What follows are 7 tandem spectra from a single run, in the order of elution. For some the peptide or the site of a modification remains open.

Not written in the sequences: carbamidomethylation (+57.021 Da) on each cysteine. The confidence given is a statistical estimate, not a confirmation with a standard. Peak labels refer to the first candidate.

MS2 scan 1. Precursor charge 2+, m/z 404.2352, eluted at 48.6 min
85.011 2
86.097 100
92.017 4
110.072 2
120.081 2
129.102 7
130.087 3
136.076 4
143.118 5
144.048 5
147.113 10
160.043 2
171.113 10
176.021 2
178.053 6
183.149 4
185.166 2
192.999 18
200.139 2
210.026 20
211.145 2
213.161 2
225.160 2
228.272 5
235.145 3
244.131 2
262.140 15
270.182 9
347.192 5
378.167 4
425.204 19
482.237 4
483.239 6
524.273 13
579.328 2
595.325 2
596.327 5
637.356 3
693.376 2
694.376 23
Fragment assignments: y1 +K at 147.113, y2 +D at 262.140, y3 +Y at 425.204, y4 +V at 524.273, y5 +I at 637.356, y6 +G at 694.376, b2 +IG at 171.113, y1-H2O at 129.102, y1-NH3 at 130.087, y2-H2O at 244.131, a2 at 143.118, internal-IV-CO at 185.166, internal-IV at 213.161, internal-GIV at 270.182, internal-VYD at 378.167, immonium L/I at 86.097, immonium Y at 136.076
Rank 1: IGIVYDK, high, 95%
Formula: C38H62N8O11 | Theoretical neutral mass: 806.4538 Da | Share of listed intensity explained: 69% | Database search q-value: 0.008 | Neutral mass: 806.456 Da

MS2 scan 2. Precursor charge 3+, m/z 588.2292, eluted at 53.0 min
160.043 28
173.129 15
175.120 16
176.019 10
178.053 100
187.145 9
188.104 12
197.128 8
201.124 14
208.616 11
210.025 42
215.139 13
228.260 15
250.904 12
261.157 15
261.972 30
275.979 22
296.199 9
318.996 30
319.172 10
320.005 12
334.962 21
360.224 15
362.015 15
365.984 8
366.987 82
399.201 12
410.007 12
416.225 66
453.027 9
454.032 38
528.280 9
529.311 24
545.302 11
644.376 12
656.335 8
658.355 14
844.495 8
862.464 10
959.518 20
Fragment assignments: -
Rank 1: no confident match
Neutral mass: 1761.666 Da

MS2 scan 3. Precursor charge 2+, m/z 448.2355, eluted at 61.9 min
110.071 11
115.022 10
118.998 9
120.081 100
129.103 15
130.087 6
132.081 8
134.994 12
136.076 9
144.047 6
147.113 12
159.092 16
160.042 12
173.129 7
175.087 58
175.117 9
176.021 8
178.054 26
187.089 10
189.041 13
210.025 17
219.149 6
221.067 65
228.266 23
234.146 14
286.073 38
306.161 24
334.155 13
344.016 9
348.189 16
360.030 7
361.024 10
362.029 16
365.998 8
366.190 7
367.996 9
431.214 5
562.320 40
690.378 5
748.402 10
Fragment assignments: y1 +K at 147.113, y2 +S at 234.146, y3 +N at 348.189, y5 +IT at 562.320, y6 +W at 748.402, b2 +FW at 334.155, y1-H2O at 129.103, y1-NH3 at 130.087, y6-NH3 2+ at 366.190, a2 at 306.161, immonium F at 120.081, immonium W at 159.092
Rank 1: FWITNSK, high, 85%; or another sequence or form, very low, 15%
Formula: C43H62N10O11 | Theoretical neutral mass: 894.4600 Da | Share of listed intensity explained: 39% | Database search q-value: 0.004 | Neutral mass: 894.456 Da

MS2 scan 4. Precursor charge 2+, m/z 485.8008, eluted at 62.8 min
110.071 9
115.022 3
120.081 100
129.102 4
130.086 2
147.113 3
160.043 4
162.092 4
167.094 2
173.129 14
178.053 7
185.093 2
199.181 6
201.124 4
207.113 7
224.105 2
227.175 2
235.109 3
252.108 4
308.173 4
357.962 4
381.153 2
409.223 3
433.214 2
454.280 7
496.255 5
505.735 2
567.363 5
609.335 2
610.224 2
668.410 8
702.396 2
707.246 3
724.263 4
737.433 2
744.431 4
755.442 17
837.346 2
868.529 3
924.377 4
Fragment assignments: -
Rank 1: not identified
Neutral mass: 969.587 Da

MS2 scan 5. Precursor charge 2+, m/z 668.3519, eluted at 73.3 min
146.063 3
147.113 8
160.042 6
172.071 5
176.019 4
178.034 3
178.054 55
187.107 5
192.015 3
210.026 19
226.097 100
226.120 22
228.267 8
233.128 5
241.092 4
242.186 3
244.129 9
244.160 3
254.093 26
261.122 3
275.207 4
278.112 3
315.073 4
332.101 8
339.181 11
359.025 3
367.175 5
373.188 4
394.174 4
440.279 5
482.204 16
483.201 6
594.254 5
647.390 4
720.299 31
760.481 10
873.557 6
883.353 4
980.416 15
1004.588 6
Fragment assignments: -
Rank 1: no confident match
Neutral mass: 1334.689 Da

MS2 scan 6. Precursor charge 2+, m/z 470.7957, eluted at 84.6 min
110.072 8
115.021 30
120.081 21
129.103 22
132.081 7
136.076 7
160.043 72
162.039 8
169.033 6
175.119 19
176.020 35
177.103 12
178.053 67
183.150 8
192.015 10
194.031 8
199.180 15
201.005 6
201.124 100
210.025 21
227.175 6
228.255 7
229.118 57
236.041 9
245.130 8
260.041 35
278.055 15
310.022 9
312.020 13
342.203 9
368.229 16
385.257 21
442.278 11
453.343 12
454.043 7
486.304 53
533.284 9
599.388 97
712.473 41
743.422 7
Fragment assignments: y1 +R at 175.119, y3 +PI at 385.257, y4 +T at 486.304, y5 +I at 599.388, y6 +I at 712.473, b2 +DL at 229.118, b3 +I at 342.203, y3-NH3 at 368.229, a2 at 201.124, internal-LI-CO at 199.180, internal-LI at 227.175
Rank 1: DLIITPIR, high, 85%; or another sequence or form, very low, 15%
Formula: C43H77N11O12 | Theoretical neutral mass: 939.5753 Da | Share of listed intensity explained: 47% | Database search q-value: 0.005 | Neutral mass: 939.577 Da

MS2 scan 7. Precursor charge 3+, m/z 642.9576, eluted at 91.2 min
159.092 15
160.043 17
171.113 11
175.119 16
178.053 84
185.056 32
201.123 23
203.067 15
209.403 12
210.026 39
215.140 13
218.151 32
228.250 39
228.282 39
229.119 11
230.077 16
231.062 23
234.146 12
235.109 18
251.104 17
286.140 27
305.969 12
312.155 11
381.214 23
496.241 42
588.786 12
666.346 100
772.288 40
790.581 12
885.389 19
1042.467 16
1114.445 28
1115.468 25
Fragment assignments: y2 +AK at 218.151, y3 +Y at 381.214, y4 +D at 496.241, y6 +GI at 666.346, b2 +DD at 231.062, b6 at 772.288, b9 +LND at 1114.445, y2-NH3 at 201.123, a2 at 203.067, internal-GI at 171.113, internal-ID at 229.119, internal-ND at 230.077, internal-YA at 235.109, internal-GID at 286.140
Rank 1: DDFQHELNDFGIDYAK, very high, 99%
Formula: C86H119N21O30 | Theoretical neutral mass: 1925.8432 Da | Share of listed intensity explained: 48% | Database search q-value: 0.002 | Neutral mass: 1925.851 Da

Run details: Sample species: Temnothorax nylanderi. The study asks how the cestode Anomotaenia brevis changes its ant intermediate host Temnothorax nylanderi, which lives longer and changes behaviour and colour when infected. Haemolymph proteomes of infected ants and uninfected ants were compared to find parasite-secreted proteins and shifts in host proteins. Digested with trypsin. Run on Q Exactive HF, fragmented with HCD.